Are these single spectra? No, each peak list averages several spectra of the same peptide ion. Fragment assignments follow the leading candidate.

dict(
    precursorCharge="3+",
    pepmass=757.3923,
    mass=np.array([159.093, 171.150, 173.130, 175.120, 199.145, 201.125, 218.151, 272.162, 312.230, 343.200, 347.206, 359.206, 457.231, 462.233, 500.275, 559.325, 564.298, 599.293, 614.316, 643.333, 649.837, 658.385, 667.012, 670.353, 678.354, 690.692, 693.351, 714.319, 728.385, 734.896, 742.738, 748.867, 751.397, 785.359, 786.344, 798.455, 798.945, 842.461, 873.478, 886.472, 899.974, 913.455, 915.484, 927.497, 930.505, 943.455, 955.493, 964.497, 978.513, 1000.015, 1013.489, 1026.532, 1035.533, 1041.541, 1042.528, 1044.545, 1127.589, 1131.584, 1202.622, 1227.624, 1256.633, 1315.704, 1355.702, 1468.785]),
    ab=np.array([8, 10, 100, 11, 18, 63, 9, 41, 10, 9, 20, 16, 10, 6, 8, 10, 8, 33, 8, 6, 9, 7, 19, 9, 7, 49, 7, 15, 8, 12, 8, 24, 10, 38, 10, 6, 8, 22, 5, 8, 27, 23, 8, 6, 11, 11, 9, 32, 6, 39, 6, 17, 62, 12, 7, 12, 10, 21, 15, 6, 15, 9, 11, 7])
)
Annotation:
173.13 → a2
175.12 → y1
201.13 → b2
272.16 → b3
343.20 → b4
347.21 → y3
457.23 → y8 2+
462.23 → y4
564.30 → y10 2+
599.29 → y5
614.32 → b12-NH3 2+
667.01 → y18 3+
678.35 → y12 2+
690.69 → y19 3+
714.32 → y6
728.39 → y20 3+
734.90 → y13 2+
751.40 → precursor-H2O 3+
785.36 → y7
798.95 → y14 2+
842.46 → y15 2+
899.97 → y16 2+
913.46 → y8
915.48 → b9
955.49 → y17-H2O 2+
964.50 → y17 2+
1000.02 → y18 2+
1026.53 → y9
1035.53 → y19 2+
1127.59 → y10
1227.62 → b12-NH3
1256.63 → y11
1355.70 → y12
1468.79 → y13
Putative peptide: SLAAEDSKLVETLKADHDATR
Posterior probability: 99%
Modified residues: none
Monoisotopic mass: 2269.1550 Da
Protein match: 2',3'-cyclic-nucleotide 2'-phosphodiesterase/3'-nucleotidase (cpdB, P08331)
Location: 329-349
Species: Escherichia coli

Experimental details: Derived from Escherichia coli. Fragmentation | HCD.